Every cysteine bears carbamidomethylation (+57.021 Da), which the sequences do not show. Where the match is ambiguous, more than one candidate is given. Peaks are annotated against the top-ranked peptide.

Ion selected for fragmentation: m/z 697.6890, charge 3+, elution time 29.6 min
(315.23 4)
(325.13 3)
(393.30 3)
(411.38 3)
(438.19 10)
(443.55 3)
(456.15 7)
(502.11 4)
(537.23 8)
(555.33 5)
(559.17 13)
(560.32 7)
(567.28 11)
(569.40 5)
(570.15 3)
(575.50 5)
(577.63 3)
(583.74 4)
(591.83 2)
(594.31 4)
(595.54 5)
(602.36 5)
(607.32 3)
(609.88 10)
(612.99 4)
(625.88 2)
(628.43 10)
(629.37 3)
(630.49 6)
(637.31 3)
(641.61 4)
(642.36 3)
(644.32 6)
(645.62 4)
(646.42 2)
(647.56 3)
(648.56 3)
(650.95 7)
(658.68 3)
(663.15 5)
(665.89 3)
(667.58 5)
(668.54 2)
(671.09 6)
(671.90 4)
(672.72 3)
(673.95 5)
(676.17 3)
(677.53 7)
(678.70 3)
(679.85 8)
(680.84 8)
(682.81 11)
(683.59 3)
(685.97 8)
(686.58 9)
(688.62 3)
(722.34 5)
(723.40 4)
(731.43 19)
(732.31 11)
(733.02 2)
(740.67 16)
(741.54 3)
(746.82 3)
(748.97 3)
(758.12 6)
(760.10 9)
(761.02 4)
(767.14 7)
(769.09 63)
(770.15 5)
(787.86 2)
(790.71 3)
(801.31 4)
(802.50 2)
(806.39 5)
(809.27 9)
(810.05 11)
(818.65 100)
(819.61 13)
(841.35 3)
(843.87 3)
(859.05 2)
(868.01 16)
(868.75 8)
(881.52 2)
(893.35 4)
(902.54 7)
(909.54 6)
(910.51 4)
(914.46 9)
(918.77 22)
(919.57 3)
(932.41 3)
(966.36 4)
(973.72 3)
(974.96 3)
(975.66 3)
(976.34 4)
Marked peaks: 559.17 is y5+ | 682.81 is y13++ | 740.67 is y14++ +D | 769.09 is y15++ +G | 818.65 is y16++ +V | 868.01 is y17++ +V | 918.77 is y18++ +T | 555.33 is b6+ | 841.35 is b9+ +GDN | 680.84 is b14++ | 438.19 is b5-H2O+ | 731.43 is y7+ or b15++
Candidates, best first:
1) AALTVVGDNLPDTATAGNVNR with a sodium ion in place of a proton (+21.982 Da) (unlocalised) [0.90]
Protein's organism: Trypanosoma brucei

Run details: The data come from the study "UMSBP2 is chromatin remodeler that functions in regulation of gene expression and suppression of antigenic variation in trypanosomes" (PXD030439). Species of origin: Trypanosoma brucei. Conditions of this sample: material: cell lysate; treatment: affinity pull-down with TbUMSBP2 bait; extract: high-salt eluate, SDS-PAGE gel band, tryptic digest. Proteins were cut into peptides with trypsin. MS instrument: LTQ Orbitrap | fragmentation: CID. Fragments were measured at unit resolution, so match them within 0.5 m/z.